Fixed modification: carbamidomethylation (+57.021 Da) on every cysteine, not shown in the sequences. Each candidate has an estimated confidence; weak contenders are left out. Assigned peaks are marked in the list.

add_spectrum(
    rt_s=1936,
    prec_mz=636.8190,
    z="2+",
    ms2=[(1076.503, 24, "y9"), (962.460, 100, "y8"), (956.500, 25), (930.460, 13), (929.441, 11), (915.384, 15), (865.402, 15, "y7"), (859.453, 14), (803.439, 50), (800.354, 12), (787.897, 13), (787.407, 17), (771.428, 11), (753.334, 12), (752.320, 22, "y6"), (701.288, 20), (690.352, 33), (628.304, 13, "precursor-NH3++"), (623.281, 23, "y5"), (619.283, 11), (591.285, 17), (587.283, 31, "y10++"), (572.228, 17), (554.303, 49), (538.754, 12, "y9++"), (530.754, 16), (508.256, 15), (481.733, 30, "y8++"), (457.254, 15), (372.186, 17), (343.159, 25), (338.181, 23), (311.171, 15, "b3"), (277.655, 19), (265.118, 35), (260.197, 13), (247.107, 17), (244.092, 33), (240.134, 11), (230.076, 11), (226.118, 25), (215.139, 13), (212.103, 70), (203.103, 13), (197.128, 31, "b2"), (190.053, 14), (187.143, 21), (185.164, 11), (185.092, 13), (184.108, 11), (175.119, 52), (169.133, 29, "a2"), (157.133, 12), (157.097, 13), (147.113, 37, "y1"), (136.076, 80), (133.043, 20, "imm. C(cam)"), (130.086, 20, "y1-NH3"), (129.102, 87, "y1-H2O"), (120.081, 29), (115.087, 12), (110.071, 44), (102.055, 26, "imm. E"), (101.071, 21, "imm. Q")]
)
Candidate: VPNPIESCTQK (0.99)
Chemical formula: C53H89N15O19S; Cleavages seen: 7 of 10; Protein's organism: Nasonia vitripennis; Measured neutral mass: 1271.623 Da; Order not shown by the fragments: S7-Q10
Likely co-fragmented peptide: VSANVIVTNNSR, charge 2, m/z 637.35; its peaks: y1 175.119, b4 372.186, y5 591.285, y6 690.352, y7 803.439

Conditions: The material is from Nasonia vitripennis. The protease used was trypsin. Tandem mass spectra were obtained on Q Exactive HF.